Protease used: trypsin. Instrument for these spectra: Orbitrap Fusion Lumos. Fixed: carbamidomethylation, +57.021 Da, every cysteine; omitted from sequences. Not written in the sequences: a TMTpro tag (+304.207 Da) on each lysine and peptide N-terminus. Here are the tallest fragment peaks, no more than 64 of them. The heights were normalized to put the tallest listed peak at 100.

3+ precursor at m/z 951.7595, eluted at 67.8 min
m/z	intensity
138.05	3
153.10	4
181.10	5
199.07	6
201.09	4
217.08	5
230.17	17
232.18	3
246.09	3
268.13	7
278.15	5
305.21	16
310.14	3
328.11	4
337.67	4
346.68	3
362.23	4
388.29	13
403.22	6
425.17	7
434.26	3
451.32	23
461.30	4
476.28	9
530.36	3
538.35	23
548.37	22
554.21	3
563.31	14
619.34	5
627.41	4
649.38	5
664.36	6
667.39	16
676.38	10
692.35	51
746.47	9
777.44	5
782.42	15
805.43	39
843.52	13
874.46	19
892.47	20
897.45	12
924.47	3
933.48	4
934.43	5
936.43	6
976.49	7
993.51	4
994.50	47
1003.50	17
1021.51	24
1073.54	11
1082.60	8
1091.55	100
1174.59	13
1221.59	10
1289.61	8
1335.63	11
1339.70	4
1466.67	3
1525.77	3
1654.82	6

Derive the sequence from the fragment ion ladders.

For precursor m/z 951.7595 and charge 3+: neutral mass 2852.257 Da.

Starting from water plus a proton (19.018), the y series reads from the C-terminus:
y1 451.32: +432.30 = K(+304.21)
y2 538.35: +87.03 = S
y3 667.39: +129.04 = E
y4 782.42: +115.03 = D
y5 897.45: +115.03 = D
y6 994.50: +97.05 = P
y7 1091.55: +97.05 = P
Gap from the last y ion to MH+: 1761.71 = a gap that this step does not resolve

b-ion series, N-terminus onward, starting at 1.007 (a proton):
b1 362.23: +361.22 = G with the terminal +304.21
b2 476.28: +114.05 = N
b3 563.31: +87.03 = S
b4 692.35: +129.04 = E
b5 805.43: +113.08 = L/I
b6 892.47: +87.04 = S
b7 1021.51: +129.04 = E
b9 1221.59: +200.08 = maybe A + E; order not shown
b10 1335.63: +114.04 = N
b11 1466.67: +131.04 = M

b 1466.67 plus y 1091.55 differs from the neutral mass plus two protons by 296.05 = a gap that this step does not resolve

From these steps alone: GNSELSE<gap 200.08>NM<gap 296.05>PPDDESK. L stands for leucine or isoleucine, which have the same mass.

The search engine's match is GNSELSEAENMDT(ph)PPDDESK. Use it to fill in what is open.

200.08 Da is AE, whose residues add up to 200.080.
296.05 Da is DT(ph), whose residues add up to 296.041.
Its calculated mass is 2852.256 Da, and the precursor gives 2852.257.

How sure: confident
Fragment matches: int(SE-H2O) (199.07) | int(EA) (201.09) | int(SE) (217.08) | int(NM) (246.09) | whole tag (305.21) | int(PPD) (310.14) | int(PDD) (328.11) | b1 (362.23) | int(PPDD) (425.17) | y1 (451.32) | b2 (476.28) | y2 (538.35) | int(PPDDE) (554.21) | b3 (563.31) | y3-H2O (649.38) | a4 (664.36) | y3 (667.39) | b4 (692.35) | a5 (777.44) | y4 (782.42) | b5 (805.43) | b6-H2O (874.46) | b6 (892.47) | y5 (897.45) | y6-H2O (976.49) | a7 (993.51) | y6 (994.50) | b7-H2O (1003.50) | b7 (1021.51) | y7-H2O (1073.54) | y7 (1091.55) | y8-H3PO4 (1174.59) | b9 (1221.59) | y9-H3PO4 (1289.61) | b10 (1335.63) | b11 (1466.67)